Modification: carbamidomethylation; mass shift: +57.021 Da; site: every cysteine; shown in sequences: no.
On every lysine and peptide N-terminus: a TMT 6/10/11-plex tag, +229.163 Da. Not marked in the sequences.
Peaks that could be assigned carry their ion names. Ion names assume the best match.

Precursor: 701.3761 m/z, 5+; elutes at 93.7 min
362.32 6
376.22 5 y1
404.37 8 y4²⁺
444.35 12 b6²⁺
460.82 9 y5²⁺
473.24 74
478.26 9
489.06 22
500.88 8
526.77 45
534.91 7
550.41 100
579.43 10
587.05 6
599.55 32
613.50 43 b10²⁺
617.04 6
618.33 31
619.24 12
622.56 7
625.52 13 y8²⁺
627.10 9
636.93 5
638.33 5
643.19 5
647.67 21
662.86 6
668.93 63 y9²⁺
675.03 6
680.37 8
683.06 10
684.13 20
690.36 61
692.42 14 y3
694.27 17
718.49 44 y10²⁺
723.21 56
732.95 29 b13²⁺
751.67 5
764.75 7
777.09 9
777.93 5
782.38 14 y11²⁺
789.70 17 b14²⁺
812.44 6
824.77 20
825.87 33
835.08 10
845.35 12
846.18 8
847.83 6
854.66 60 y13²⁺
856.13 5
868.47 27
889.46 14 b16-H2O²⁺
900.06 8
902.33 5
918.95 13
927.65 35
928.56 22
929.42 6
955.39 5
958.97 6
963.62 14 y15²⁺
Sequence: RMPGTDAPGIPAALAFGSQVSDTLLDCRK - confident, 99%
Modified residues: only the fixed ones
Chemical formula: C146[13C]8H254N40[15N]2O46S2
Mass error: -1.0 ppm
Share of listed intensity explained: 29%
Bond coverage: 13 of 28
Measured neutral mass: 3501.844 Da

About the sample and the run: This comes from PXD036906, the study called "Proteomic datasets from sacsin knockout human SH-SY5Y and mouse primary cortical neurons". The sample is from Mus musculus. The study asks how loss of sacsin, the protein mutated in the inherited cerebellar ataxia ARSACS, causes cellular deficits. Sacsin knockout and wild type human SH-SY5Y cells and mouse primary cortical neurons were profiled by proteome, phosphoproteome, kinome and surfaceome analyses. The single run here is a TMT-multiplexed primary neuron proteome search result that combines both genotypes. The protein sample was treated with trypsin for digestion. MS/MS fragmentation: CID. The fragment scans are low resolution (about ±0.5 m/z).